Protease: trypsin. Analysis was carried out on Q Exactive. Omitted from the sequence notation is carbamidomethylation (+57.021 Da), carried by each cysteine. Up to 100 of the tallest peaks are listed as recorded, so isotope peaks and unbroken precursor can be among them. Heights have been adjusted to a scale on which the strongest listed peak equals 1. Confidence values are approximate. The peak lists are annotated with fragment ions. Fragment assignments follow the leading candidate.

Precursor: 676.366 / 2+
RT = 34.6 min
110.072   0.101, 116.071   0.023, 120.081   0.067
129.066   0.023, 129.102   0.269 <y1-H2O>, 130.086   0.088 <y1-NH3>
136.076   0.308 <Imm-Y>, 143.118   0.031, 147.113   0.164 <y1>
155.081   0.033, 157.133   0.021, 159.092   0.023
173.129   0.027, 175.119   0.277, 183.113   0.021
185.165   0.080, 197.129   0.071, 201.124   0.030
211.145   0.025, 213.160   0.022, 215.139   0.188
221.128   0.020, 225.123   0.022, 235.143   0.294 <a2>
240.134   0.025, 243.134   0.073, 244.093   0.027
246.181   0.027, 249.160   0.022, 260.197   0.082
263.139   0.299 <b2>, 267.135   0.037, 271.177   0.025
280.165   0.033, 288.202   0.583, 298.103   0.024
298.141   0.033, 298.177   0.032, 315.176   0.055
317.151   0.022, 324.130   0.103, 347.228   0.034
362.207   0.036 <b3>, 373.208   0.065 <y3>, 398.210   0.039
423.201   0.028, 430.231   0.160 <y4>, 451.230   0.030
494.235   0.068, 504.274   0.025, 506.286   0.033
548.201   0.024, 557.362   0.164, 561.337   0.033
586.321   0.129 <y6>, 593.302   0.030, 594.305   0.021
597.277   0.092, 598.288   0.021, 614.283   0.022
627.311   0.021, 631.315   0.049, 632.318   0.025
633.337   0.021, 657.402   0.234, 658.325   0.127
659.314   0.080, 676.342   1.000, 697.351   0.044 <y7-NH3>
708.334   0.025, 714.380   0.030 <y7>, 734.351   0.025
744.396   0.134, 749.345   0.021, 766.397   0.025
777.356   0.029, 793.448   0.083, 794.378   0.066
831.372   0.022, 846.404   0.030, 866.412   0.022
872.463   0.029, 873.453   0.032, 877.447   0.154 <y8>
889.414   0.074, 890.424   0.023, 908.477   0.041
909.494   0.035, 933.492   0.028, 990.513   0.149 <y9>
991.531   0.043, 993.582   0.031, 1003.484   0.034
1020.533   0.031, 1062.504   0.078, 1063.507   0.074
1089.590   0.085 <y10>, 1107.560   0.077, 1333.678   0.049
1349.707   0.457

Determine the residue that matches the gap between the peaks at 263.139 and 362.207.
The residue mass of valine (V) is 99.068, which matches the gap of 99.068.

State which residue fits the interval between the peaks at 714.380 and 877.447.
The gap is 163.067, which matches tyrosine (Y), residue mass 163.063.

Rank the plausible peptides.
VYVIYQGVGPEK
Match probability: 0.99
Close rivals: none in contention
Further peaks fit a co-eluting peptide: DAHVAVDSENLQLQQAER (3+), giving 175.12 y1, 324.13 b3, 423.20 b4, 494.24 b5, 593.30 b6, 631.32 y5, 708.33 b7, 744.40 y6, 872.46 y7